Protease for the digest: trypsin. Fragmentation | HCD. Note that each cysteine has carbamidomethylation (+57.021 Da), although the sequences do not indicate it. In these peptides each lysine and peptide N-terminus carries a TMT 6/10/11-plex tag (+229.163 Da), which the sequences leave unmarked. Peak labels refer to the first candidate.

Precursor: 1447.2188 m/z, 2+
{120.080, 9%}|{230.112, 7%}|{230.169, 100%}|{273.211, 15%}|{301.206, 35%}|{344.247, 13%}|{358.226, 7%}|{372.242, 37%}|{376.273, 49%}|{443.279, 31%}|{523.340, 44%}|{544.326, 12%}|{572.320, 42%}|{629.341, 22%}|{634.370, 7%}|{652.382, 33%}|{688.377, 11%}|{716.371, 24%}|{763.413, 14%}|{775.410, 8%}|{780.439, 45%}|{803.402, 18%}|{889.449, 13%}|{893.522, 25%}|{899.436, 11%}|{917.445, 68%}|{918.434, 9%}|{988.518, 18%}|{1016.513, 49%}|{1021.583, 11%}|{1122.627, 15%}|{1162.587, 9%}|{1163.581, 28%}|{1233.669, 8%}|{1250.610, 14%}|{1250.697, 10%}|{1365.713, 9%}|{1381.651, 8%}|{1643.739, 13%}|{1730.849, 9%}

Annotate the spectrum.
120.080 imm F
230.112 internal QT
230.169 tag ion
273.211 a1
301.206 b1
344.247 a2
372.242 b2
376.273 y1
443.279 b3
523.340 y2
544.326 a4
572.320 b4
629.341 b5
634.370 y3-H2O
652.382 y3
688.377 a6
716.371 b6
763.413 y4-NH3
775.410 a7
780.439 y4
803.402 b7
889.449 a8
893.522 y5
899.436 b8-H2O
917.445 b8
988.518 a9
1016.513 b9
1021.583 y6
1122.627 y7
1163.581 b10
1233.669 y8-NH3
1250.610 b11
1365.713 y9
1381.651 b12
1643.739 b14
1730.849 y12

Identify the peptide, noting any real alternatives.
AAAEGSSNVFSMFDQTQIQEFK, 99%

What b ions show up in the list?
b1, b2, b3, b4, b5, b6, b7, b8, b9, b10, b11, b12 and b14.

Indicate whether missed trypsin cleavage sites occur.
There are none.

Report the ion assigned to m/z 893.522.
m/z 893.522, ion y5, the last 5 residues (IQEFK), charge 1+.

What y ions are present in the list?
y1, y2, y3, y4, y5, y6, y7, y9 and y12.